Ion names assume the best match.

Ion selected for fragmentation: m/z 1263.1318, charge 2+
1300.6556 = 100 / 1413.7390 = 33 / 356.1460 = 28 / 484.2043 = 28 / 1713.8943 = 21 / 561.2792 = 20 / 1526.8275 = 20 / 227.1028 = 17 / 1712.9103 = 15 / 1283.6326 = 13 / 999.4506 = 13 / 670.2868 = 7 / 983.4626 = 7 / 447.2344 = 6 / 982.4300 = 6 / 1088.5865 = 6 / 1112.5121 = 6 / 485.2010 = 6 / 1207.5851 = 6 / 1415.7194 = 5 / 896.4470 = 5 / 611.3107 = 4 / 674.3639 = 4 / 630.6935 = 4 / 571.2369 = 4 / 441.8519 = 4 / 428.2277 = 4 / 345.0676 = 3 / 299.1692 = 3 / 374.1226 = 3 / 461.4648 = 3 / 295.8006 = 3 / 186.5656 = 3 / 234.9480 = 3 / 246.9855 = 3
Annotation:
447.2344 → y3
561.2792 → y4
674.3639 → y5
1088.5865 → y9
1300.6556 → y11
1413.7390 → y12
1526.8275 → y13
1712.9103 → y14
999.4506 → b8
1112.5121 → b9
1283.6326 → y11-NH3
982.4300 → b8-NH3
1207.5851 → b10-H2O
227.1028 → PE internal
356.1460 → PEE internal
428.2277 → QWL internal
484.2043 → PEEQ internal
670.2868 → PEEQW internal
Best candidate: ELSPEEQWLLPDTIEAINHYK - high
Chemical formula: C115H173N27O37 | Error: +0.2 ppm | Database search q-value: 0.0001

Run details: Recorded for this sample: organism: Helicobacter pylori. Enzyme used for proteolysis: trypsin.